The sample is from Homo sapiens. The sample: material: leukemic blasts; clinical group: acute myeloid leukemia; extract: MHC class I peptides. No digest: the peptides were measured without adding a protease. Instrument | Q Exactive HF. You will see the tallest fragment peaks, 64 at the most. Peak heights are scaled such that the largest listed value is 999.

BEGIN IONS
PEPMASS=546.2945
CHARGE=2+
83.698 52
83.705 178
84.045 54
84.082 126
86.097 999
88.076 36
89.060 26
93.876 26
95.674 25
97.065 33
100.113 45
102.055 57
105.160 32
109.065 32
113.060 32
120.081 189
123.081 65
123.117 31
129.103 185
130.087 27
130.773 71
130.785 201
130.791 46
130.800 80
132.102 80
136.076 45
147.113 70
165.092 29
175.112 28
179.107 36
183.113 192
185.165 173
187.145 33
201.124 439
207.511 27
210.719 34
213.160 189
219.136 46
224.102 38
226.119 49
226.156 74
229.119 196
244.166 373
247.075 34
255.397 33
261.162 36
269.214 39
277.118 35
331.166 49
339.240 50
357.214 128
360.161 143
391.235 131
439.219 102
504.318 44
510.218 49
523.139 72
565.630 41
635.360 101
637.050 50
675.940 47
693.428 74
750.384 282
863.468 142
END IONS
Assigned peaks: imm(E-H2O) (84.05) | imm(K-NH3) (84.08) | imm(L/I) (86.10) | a1 (102.06) | imm(F) (120.08) | y1-H2O (129.10) | y1-NH3 (130.09) | y1 (147.11) | int(VL-CO) (185.17) | a2 (201.12) | int(VL) (213.16) | y2-H2O (226.16) | b2 (229.12) | y2 (244.17) | int(DM) (247.08) | int(LF) (261.16) | int(LDM) (360.16) | y3 (391.24) | b4-H2O (439.22) | y4 (504.32) | y5 (635.36) | y6 (750.38) | y7 (863.47)
Interpretation: EVLDMLFPK (almost certain, 99%)
Molecular formula: C51H82N10O14S
Cleavages seen: 7 of 8
Protein's organism: Homo sapiens
Measured neutral mass: 1090.574 Da
Order taken from the database: E1-V2